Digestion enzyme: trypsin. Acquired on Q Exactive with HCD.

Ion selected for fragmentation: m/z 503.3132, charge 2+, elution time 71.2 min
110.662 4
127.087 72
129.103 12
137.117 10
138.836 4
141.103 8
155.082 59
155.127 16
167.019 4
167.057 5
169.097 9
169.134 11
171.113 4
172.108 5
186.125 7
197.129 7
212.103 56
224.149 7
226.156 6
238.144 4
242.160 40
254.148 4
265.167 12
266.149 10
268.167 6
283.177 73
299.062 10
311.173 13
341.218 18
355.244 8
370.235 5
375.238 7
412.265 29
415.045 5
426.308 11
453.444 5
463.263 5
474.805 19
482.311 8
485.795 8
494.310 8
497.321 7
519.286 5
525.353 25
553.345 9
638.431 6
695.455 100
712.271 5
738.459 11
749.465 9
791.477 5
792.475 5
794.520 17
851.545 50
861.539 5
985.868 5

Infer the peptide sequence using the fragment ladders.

A neutral mass of 1004.612 Da follows from the precursor at m/z 503.3132 with charge 2+.

Start at 19.018 (water plus a proton) and follow the y series from the C-terminus:
y1 155.127: +136.109 = K(+8.01)
y2 242.160: +87.033 = S
y3 355.244: +113.084 = L/I
y4 412.265: +57.021 = G
y5 525.353: +113.088 = L/I
y6 638.431: +113.078 = L/I
y7 695.455: +57.024 = G
y8 794.520: +99.065 = V
y9 851.545: +57.025 = G
Final y -> MH+: 154.07 = perhaps G + P (order unknown)

b series from the N-terminal end, starting value H+ (1.007):
b2 155.082: +154.075 = perhaps G + P (order unknown)
b3 212.103: +57.021 = G
b4 311.173: +99.070 = V

Sequence with mass gaps: [154.075 Da]GVGLLGLSK[Label:13C(6)15N(2)]. Read L as L or I.

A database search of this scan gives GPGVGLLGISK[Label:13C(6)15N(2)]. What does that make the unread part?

GP weighs 154.074, for the gap of 154.075.
Its calculated mass is 1004.611 Da, and the precursor gives 1004.612.

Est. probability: 0.99
Ion assignments: 127.087 is a2, 137.117 is y1-H2O, 155.082 is b2, 155.127 is y1, 171.113 is internal GL, 212.103 is b3, 224.149 is y2-H2O, 242.160 is y2, 254.148 is internal PGV, 283.177 is a4, 311.173 is b4, 341.218 is internal GLLG, 355.244 is y3, 412.265 is y4, 463.263 is b6-H2O, 474.805 is y10^2+, 494.310 is parent-H2O^2+, 525.353 is y5, 638.431 is y6, 695.455 is y7, 794.520 is y8, 851.545 is y9